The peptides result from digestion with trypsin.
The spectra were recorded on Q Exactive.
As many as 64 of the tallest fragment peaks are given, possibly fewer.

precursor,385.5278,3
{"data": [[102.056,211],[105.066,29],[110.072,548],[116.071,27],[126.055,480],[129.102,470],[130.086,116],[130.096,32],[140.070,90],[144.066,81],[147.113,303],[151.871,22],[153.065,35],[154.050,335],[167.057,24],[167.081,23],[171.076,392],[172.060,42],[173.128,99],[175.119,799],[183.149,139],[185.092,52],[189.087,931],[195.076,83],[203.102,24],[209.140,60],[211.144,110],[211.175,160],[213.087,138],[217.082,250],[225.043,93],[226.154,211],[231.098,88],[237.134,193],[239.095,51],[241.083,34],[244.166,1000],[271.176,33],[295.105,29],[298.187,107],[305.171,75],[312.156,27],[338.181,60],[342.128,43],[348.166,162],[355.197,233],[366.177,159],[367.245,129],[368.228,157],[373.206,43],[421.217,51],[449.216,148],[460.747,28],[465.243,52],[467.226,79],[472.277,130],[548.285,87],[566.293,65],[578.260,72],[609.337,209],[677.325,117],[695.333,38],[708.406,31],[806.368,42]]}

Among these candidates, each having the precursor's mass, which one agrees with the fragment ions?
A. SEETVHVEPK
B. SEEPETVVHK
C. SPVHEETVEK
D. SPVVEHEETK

The peptide is SEETVHVEPK (A). Matched b and y ion counts: 8 for A, 2 for B, 3 for C and 2 for D.

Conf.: 99%
Labelled peaks: 147.113 is y1, 244.166 is y2, 373.206 is y3, 472.277 is y4, 609.337 is y5, 305.171 is y5^2, 708.406 is y6, 217.082 is b2, 129.102 is y1-18, 130.086 is y1-17, 226.154 is y2-18, 355.197 is y3-18, 460.747 is y8-18^2, 189.087 is a2, 338.181 is int(TVH), 348.166 is int(HVE-18), 366.177 is int(HVE), 465.243 is int(VHVE), 467.226 is int(ETVH), 102.056 is immonium E, 110.072 is immonium H